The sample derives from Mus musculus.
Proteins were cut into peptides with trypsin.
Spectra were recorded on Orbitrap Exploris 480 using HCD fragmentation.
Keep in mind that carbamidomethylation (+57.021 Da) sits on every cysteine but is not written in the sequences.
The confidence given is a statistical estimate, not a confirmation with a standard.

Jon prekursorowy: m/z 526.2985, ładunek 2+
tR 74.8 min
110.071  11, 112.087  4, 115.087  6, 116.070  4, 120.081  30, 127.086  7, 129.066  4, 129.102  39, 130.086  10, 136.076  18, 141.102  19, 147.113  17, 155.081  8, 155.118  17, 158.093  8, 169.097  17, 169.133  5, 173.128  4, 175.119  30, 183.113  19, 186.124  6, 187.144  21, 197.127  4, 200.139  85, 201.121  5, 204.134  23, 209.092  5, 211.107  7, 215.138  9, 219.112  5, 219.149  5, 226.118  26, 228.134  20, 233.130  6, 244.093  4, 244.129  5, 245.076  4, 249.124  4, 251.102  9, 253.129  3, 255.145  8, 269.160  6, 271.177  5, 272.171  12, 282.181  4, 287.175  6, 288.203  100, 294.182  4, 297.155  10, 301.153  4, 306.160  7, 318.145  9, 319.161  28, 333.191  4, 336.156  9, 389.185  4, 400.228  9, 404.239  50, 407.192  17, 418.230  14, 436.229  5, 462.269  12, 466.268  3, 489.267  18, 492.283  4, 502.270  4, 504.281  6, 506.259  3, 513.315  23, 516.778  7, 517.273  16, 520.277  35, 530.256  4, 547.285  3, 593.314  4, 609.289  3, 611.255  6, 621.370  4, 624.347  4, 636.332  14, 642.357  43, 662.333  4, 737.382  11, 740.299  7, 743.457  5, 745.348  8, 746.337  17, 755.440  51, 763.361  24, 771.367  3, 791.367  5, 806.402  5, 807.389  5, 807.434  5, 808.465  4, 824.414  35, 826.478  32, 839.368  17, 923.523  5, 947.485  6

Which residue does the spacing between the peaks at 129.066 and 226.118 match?
Difference 97.052, in line with proline (P) (residue mass 97.053).

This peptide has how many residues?
Residue count: 10.

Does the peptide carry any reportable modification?
No modifications to list.

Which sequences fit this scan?
AGPALELQPR
Probability correct: 0.99

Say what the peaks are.
112.087 (imm. R-NH3); 129.066 (b2); 158.093 (y1-NH3); 175.119 (y1); 226.118 (b3); 255.145 (y2-NH3); 269.160 (a4); 272.171 (y2); 282.181 (int(PAL)); 297.155 (b4); 400.228 (y3); 462.269 (y8++); 513.315 (y4); 624.347 (y5-H2O); 642.357 (y5); 755.440 (y6); 808.465 (y7-H2O); 826.478 (y7); 923.523 (y8)

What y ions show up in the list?
y1, y2, y3, y4, y5, y6, y7 and y8.

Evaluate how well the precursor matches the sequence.
The calculated m/z is 526.2984, so the error is +0.2 ppm.

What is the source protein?
Exosome complex exonuclease RRP44 (Dis3, Q9CSH3), residues 44 to 53.

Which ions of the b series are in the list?
b2, b3 and b4.